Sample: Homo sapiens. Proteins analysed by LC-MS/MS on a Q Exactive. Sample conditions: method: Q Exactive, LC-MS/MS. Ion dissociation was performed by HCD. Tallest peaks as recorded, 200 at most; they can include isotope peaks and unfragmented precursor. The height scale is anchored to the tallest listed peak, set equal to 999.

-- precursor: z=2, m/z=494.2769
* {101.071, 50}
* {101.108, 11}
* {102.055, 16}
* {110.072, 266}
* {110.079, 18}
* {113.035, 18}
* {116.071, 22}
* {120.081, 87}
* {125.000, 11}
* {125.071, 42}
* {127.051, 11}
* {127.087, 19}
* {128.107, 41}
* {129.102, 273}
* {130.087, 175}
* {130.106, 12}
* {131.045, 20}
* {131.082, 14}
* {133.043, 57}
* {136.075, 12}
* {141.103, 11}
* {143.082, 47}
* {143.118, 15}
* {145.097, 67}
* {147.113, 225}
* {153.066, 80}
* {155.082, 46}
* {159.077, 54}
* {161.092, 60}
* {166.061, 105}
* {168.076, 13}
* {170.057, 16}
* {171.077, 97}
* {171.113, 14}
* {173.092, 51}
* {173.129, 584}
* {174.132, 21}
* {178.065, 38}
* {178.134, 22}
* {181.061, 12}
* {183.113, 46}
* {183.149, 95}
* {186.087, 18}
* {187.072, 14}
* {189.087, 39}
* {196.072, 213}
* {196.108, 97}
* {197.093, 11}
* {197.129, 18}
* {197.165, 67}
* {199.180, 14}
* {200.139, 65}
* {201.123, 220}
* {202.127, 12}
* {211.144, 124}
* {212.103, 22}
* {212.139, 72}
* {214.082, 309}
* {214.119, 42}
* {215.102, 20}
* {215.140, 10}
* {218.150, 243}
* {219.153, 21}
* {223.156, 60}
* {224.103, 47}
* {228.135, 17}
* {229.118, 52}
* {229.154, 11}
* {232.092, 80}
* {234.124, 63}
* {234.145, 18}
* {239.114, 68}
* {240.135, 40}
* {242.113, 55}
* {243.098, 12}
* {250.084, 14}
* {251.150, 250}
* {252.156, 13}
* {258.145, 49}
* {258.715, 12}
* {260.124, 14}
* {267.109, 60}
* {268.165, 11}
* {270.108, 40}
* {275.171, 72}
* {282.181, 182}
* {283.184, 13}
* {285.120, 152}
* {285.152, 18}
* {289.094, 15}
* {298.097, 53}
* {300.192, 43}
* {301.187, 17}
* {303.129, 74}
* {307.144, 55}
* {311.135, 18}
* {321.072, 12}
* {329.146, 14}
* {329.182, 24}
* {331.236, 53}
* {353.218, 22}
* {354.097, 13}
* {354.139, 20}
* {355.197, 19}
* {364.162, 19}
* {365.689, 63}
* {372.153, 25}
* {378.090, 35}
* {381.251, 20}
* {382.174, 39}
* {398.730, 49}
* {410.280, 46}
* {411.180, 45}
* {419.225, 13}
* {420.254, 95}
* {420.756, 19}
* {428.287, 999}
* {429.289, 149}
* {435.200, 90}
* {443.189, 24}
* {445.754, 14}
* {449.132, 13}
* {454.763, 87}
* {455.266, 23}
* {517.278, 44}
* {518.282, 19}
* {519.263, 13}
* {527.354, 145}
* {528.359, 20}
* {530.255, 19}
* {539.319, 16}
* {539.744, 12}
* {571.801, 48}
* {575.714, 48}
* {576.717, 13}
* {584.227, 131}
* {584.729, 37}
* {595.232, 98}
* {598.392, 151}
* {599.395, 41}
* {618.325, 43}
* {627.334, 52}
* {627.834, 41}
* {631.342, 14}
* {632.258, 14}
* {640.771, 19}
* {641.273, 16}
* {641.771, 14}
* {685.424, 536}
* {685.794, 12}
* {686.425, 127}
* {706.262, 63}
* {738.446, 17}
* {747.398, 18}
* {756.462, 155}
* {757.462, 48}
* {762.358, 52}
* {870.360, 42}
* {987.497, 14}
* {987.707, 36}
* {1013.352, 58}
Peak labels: 147.11 y1 +K; 218.15 y2 +A; 331.24 y3 +L; 428.29 y4 +P; 527.35 y5 +V; 598.39 y6 +A; 685.42 y7 +S; 756.46 y8 +A; 131.05 b1 +[+43.0058]-S; 232.09 b2 +T; 303.13 b3 +A; 129.10 y1-18; 130.09 y1-17; 200.14 y2-18; 201.12 y2-17; 738.45 y8-18; 420.25 y9-18^2; 214.08 b2-18; 285.12 b3-18; 372.15 b4-18; 443.19 b5-18; 240.14 int SAV-18; 242.11 int TAS-18; 258.15 int SAV; 260.12 int TAS; 268.17 int AVP; 282.18 int PLA; 329.18 int ASAV; 355.20 int SAVP; 381.25 int AVPL; 101.11 imm. K; 130.11 y1-18 13C; 202.13 y2-17 13C; 219.15 y2 13C; 283.18 int PLA 13C; 420.76 y9-18^2 13C; 429.29 y4 13C; 528.36 y5 13C; 599.40 y6 13C; 686.43 y7 13C; 757.46 y8 13C
Match: [+43.0058]-STASAVPLAK
How sure: 0.99
Modifications: carbamylation on the N-terminus
Error: -0.4 ppm
Cleavages seen: 9 of 9
Protein: Hydroxymethylglutaryl-CoA synthase, mitochondrial (HMGCS2, P54868)
Protein positions: 37-46
Observed mass: 986.539 Da
Order not shown by the fragments: none
Likely co-fragmented peptide: SLLHC[+57.0215]FQC[+57.0215]C[+57.0215]GAK/3 at m/z 494.22, with 275.17 y3; 435.20 y4; 595.23 y5; 870.36 y7